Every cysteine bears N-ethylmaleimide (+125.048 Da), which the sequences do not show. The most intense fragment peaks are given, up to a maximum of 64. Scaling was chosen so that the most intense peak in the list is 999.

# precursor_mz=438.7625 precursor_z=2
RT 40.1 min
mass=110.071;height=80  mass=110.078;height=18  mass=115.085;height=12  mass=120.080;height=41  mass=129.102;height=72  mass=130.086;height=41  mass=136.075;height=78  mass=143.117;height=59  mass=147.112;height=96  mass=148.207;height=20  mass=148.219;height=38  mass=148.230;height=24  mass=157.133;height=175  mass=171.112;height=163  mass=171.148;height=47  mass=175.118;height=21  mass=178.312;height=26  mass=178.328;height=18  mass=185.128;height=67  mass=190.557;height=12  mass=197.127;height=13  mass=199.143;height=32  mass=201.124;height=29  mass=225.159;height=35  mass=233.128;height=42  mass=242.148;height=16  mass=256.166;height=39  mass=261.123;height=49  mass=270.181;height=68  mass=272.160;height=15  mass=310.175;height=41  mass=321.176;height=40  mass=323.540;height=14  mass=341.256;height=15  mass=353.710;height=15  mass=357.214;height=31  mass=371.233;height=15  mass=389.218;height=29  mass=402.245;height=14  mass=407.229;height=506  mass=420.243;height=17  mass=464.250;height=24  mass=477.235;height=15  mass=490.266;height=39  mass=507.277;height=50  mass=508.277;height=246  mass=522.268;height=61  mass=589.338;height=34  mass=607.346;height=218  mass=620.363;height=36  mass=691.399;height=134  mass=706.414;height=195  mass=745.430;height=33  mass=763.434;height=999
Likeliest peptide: IGVVTPYK
Match probability: 99%
Bonds covered: 7 of 7; Protein: BY PROTMAP: gi|472585646|gb|EMS23197.1| tRNA-splicing endonuclease [Rhodosporidium toruloides NP11] gi|647400666|emb|CDR46333.1| RHTO0S12e03224g1_1 [Rhodosporidium toruloides] (FGENESH: predicted gene_14.131, A0A0K3CQG7); Protein's organism: Rhodotorula toruloides; Measured neutral mass: 875.510 Da; Order not fixed by the main ion series: none
Matched peaks: 763.434 = y7; 407.229 = y3; 508.277 = y4; 607.346 = y5; 706.414 = y6; 171.112 = b2; 147.112 = y1; 136.075 = immonium Y; 129.102 = y1-H2O; 270.181 = b3; 143.117 = a2; 261.123 = internal PY; 171.148 = internal VV-CO; 233.128 = internal PY-CO; 310.175 = y2; 130.086 = y1-NH3; 490.266 = y4-H2O; 256.166 = internal GVV; 589.338 = y5-H2O; 745.430 = y7-H2O; 199.143 = internal VV; 357.214 = internal GVVT; 389.218 = y3-H2O; 201.124 = internal VT; 353.710 = y6 2+

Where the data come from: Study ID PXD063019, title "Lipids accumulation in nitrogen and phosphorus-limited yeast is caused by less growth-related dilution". Organisms in this study: Yarrowia lipolytica and Rhodotorula toruloides. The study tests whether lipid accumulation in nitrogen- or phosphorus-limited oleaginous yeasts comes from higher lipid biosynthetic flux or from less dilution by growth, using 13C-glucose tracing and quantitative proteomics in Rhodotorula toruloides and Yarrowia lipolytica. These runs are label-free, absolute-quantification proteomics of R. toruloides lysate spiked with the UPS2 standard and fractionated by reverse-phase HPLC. Experimental condition: strain: IFO0880; material: cells; method: label-free data-dependent acquisition, Orbitrap Fusion Lumos. The enzyme used for digestion was trypsin. Fragmentation: HCD.